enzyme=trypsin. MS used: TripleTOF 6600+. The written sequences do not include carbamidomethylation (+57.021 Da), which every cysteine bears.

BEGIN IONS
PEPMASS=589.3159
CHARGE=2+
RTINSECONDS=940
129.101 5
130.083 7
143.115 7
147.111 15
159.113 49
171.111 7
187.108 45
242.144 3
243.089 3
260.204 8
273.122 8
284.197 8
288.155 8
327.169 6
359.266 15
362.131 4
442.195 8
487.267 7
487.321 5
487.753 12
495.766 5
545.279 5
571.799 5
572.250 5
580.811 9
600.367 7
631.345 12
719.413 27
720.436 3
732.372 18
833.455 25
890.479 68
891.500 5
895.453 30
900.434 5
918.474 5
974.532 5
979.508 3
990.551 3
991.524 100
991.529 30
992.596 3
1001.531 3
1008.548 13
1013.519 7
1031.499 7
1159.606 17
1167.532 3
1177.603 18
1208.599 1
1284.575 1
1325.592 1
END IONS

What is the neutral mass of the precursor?
1176.617 Da, from (m/z − 1.00728) × 2.

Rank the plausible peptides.
SVTGNMTQVIK
Confidence: 0.99

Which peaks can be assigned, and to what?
{"y(1)": 147.111, "y(3)": 359.266, "y(4)": 487.321, "y(6)": 719.413, "y(7)": 833.455, "y(8)": 890.479, "y(9)": 991.524, "b(2)": 187.108, "b(3)": 288.155, "y(1)-H2O": 129.101, "y(9)-H2O++": 487.267, "y(9)-NH3++": 487.753, "b(4)-H2O": 327.169, "b(5)-NH3": 442.195, "b(6)-H2O": 572.250, "b(9)-H2O": 900.434, "b(10)-H2O": 1013.519, "a(2)": 159.113, "parent-NH3++": 580.811, "internal-TGN": 273.122}

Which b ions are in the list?
b2 and b3.

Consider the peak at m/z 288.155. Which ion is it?
At m/z 288.155 the ion is b(3), which denotes the first 3 residues (SVT), charge 1+.

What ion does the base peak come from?
m/z 991.524 represents y(9), namely the last 9 residues (TGNMTQVIK), charge 1+.

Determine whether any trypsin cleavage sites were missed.
There are none.